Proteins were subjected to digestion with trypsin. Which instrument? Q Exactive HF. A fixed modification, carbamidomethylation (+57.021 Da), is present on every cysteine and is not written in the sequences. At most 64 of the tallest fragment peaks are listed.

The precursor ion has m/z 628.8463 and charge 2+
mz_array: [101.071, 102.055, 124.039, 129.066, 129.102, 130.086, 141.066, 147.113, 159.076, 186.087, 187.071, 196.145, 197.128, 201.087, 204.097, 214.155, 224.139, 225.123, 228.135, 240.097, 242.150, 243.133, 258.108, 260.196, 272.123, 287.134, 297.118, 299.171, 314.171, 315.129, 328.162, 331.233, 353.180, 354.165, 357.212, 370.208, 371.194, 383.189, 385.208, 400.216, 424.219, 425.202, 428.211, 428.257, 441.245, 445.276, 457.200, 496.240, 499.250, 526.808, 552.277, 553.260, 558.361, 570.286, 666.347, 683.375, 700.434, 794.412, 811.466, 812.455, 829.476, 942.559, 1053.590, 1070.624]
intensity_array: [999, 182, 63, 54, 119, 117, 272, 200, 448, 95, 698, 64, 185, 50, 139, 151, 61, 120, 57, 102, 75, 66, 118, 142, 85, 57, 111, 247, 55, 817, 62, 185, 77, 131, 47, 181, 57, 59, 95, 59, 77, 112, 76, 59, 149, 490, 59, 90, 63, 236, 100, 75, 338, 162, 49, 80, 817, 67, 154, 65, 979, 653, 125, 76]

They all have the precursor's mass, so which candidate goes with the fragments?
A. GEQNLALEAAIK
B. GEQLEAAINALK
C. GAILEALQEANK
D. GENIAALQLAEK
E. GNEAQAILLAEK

Option: B; peptide: GEQLEAAINALK. Count of matched b and y ions: 7 for A, 12 for B, 3 for C, 3 for D and 1 for E.

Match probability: 0.99
What each peak is: imm Q = 101.071, imm E = 102.055, y1-H2O = 129.102, y1-NH3 = 130.086, y1 = 147.113, a2 = 159.076, int(NA) = 186.087, b2 = 187.071, int(EA) = 201.087, int(QL-CO) = 214.155, int(LE-H2O) = 225.123, int(IN) = 228.135, int(EQ-H2O) = 240.097, int(QL) = 242.150, int(LE) = 243.133, int(EQ) = 258.108, y2 = 260.196, int(EAA) = 272.123, a3 = 287.134, b3-H2O = 297.118, int(AIN) = 299.171, int(LEA) = 314.171, b3 = 315.129, y3 = 331.233, int(EQL-H2O) = 353.180, int(AAIN) = 370.208, int(EQL) = 371.194, int(LEAA) = 385.208, a4 = 400.216, b4 = 428.211, y4 = 445.276, y10-H2O++ = 526.808, y5 = 558.361, y7 = 700.434, y8-H2O = 811.466, y8-NH3 = 812.455, y8 = 829.476, y9 = 942.559, y10-NH3 = 1053.590, y10 = 1070.624